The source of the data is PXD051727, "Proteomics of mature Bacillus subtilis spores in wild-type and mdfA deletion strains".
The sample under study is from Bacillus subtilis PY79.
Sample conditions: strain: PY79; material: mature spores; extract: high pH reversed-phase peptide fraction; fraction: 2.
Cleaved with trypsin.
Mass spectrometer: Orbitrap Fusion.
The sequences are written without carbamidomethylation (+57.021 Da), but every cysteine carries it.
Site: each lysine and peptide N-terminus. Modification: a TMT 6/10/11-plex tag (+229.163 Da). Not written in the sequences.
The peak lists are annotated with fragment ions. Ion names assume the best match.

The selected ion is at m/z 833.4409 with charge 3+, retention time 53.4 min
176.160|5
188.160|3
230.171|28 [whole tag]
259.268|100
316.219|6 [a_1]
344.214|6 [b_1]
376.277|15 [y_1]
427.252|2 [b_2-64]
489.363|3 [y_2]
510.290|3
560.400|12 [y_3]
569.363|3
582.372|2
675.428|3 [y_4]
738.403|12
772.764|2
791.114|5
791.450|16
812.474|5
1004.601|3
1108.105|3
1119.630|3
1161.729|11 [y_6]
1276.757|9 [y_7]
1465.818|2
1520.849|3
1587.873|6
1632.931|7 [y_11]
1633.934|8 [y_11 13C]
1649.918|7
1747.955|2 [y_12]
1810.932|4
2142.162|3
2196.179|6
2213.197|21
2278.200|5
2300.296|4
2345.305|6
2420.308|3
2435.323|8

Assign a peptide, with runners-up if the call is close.
* NM[Oxidation]M[Oxidation]IDIGADDKEDAIK (99%)